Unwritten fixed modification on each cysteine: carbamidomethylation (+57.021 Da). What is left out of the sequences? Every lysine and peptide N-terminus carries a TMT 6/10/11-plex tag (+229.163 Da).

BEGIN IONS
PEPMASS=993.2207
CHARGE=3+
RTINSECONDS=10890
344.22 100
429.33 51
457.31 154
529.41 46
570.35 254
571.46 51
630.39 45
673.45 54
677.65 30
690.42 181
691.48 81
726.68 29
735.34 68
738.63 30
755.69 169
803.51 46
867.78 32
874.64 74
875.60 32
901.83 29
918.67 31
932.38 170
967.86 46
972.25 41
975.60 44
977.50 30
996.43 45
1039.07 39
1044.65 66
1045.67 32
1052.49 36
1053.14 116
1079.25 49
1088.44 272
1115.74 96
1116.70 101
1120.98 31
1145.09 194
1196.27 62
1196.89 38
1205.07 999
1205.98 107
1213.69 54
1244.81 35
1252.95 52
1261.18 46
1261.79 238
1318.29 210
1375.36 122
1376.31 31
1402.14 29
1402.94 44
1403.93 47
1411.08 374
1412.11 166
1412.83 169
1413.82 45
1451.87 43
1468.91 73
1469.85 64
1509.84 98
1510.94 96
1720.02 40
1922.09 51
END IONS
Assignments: 690.42 y6, 803.51 y7 +L, 874.64 y8 +A, 1044.65 y10 +GL, 1115.74 y11 +A, 1244.81 y12 +E, 1412.83 y14 +PA, 1509.84 y15 +P, 755.69 y15(2+), 1039.07 y20(2+), 1205.07 y23(2+) +PAY, 1261.18 y24(2+) +L, 344.22 b1 +N, 457.31 b2 +L, 570.35 b3 +L, 738.63 b5 +PA, 529.41 b7(2+) +YR, 1468.91 b11, 867.78 b14(2+) +PPA, 932.38 b15(2+) +E, 967.86 b16(2+) +A, 1088.44 b19(2+) +GLA, 1145.09 b20(2+) +L, 673.45 y6-17, 1451.87 b11-17, 1079.25 b19-18(2+), 429.33 a2, 571.46 b3+i, 875.60 y8+i, 1045.67 y10+i, 1413.82 y14+i, 1469.85 b11+i, 1510.94 y15+i
Best hit: NLLPAYRPNLSPPAEAGLALPPTGYR
Certainty: almost certain, 99%
Modified residues: only the fixed ones | Calculated monoisotopic mass: 2976.6388 Da | Precursor mass error: +0.5 ppm | Matched intensity: 62% | Cleavages seen: 14 of 25 | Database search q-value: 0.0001 | From protein: Zinc finger protein 687 (ZNF687, Q8N1G0) | Residues: 509-534 | Organism: Homo sapiens | Measured neutral mass: 2976.640 Da | Order not fixed by the main ion series: P4-A5, P8-S11, P13-A14, G17-L18, P21-R26

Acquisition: The sample is from Homo sapiens. Sample details: run type: fraction series; strain: Jurkat; material: cells; health: T-cell acute lymphoblastic leukemia cell line; time: 4 hours; tmt channels: vehicle (DMSO) x3, ALV1 1 µM, ALV2 1 µM; fraction: 11. Protein cleavage by trypsin. Mass spectrometer Orbitrap Fusion Lumos, fragmentation CID. Expect fragment mass errors of up to 0.5 m/z.